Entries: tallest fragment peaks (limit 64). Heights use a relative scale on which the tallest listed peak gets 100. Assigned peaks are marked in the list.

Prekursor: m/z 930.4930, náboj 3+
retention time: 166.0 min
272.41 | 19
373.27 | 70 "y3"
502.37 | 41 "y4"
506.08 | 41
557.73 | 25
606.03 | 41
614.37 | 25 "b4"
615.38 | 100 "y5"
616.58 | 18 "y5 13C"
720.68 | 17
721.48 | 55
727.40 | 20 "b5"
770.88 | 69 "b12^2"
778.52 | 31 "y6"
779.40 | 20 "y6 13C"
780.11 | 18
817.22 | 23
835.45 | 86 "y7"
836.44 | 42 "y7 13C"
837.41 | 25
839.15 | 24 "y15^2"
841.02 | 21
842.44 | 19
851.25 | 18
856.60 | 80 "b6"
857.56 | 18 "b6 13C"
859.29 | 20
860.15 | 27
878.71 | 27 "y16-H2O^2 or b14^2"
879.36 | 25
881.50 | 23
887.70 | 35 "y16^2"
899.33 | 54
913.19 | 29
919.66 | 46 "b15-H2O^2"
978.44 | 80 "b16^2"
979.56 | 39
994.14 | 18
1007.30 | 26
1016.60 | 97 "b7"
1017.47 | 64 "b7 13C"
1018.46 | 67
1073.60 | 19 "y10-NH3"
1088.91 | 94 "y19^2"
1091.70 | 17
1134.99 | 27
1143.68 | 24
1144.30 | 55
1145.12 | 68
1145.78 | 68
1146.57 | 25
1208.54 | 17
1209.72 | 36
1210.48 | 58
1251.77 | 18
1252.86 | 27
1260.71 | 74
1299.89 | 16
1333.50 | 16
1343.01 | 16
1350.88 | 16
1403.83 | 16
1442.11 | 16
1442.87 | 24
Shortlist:
#1 (tmt)-AVTILEC(cam)PPMVVC(cam)GVVGYIETPR, probability 99%
Molecular formula: C121[13C]4H206N29[15N]O35S3
Calculated monoisotopic mass: 2788.4529 Da
Error: +1.5 ppm
Explained intensity: 46%
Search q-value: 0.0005
Organism: Paratrimastix pyriformis
Peptide ends: one end was not made by the enzyme

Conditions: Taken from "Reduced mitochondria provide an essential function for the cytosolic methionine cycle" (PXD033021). This sample is of Paratrimastix pyriformis origin. Conditions of this sample: material: cells; tmt channels: differential centrifugation subcellular fractions (LOPIT). Proteins were digested with trypsin. How were the spectra acquired? On Orbitrap Fusion, using CID. Fragments were measured at unit resolution, so match them within 0.5 m/z.